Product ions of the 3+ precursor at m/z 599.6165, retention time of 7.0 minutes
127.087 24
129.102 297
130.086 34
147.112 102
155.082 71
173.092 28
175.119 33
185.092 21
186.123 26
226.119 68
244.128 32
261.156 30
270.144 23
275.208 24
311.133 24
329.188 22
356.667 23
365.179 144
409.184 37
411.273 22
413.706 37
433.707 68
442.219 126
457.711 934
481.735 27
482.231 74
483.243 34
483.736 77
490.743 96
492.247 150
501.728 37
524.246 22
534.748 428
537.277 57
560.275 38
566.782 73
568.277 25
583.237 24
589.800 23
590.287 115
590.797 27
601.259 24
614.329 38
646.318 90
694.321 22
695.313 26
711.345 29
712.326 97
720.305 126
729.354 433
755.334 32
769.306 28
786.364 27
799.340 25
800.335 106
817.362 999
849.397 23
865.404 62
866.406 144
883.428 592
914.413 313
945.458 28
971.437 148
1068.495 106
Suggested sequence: KKNENDPGPPC[+57.0215]NNANK (prob. 99%)
Intensity explained: 81%
Bond coverage: 11 of 15
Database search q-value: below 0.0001
Protein match: Chitin-binding type-2 domain-containing protein (100123586, A0A7M7G9E5)
Protein's organism: Nasonia vitripennis
Observed mass: 1795.828 Da
Interpreted peaks:
127.087 24 PG-28 internal
129.102 297 b2^2+
130.086 34 y1-17
147.112 102 y1
155.082 71 PG internal
173.092 28 none
175.119 33 none
185.092 21 none
186.123 26 b3^2+
226.119 68 none
244.128 32 y2-17
261.156 30 y2
270.144 23 none
275.208 24 none
311.133 24 none
329.188 22 none
356.667 23 b6-17^2+
365.179 144 b6^2+
409.184 37 y7^2+
411.273 22 none
413.706 37 b7^2+
433.707 68 b8-17^2+
442.219 126 b8^2+
457.711 934 y8^2+
481.735 27 b9-18^2+
482.231 74 b9-17^2+
483.243 34 none
483.736 77 none
490.743 96 b9^2+
492.247 150 none
501.728 37 none
524.246 22 none
534.748 428 y10^2+
537.277 57 none
560.275 38 y5
566.782 73 none
568.277 25 none
583.237 24 none
589.800 23 none
590.287 115 none
590.797 27 none
601.259 24 none
614.329 38 b5
646.318 90 none
694.321 22 none
695.313 26 none
711.345 29 b6-18
712.326 97 b6-17
720.305 126 y6
729.354 433 b6
755.334 32 none
769.306 28 none
786.364 27 none
799.340 25 none
800.335 106 y7-17
817.362 999 y7
849.397 23 none
865.404 62 none
866.406 144 b8-17
883.428 592 b8
914.413 313 y8
945.458 28 none
971.437 148 y9
1068.495 106 y10

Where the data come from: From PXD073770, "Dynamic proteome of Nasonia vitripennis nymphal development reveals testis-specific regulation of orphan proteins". Organism: Nasonia vitripennis. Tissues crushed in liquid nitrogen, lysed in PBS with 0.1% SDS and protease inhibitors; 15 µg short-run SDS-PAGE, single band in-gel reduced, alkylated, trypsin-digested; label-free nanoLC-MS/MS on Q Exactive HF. Enzyme used for proteolysis: trypsin. The measurements were made on Q Exactive HF.